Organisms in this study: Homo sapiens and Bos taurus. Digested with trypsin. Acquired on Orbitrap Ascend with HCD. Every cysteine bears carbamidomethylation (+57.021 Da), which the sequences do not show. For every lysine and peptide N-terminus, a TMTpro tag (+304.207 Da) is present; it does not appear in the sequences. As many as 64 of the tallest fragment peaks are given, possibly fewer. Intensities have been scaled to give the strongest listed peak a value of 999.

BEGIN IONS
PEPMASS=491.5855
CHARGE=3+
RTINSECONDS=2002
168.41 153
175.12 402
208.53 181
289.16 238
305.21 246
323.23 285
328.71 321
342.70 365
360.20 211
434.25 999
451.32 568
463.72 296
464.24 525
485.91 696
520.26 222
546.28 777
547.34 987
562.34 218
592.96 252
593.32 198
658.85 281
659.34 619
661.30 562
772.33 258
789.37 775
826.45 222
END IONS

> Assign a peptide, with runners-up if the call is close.
EIHQDWANR
Confidence in the match: 0.99

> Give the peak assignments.
175.12 is y1; 289.16 is y2; 342.70 is b3^2+; 360.20 is y3; 463.72 is y7^2+; 464.24 is b5^2+; 485.91 is prec-NH3^3+; 520.26 is y8^2+; 546.28 is y4; 547.34 is b2; 661.30 is y5; 772.33 is y6-NH3; 789.37 is y6

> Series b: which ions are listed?
b2, b3 and b5.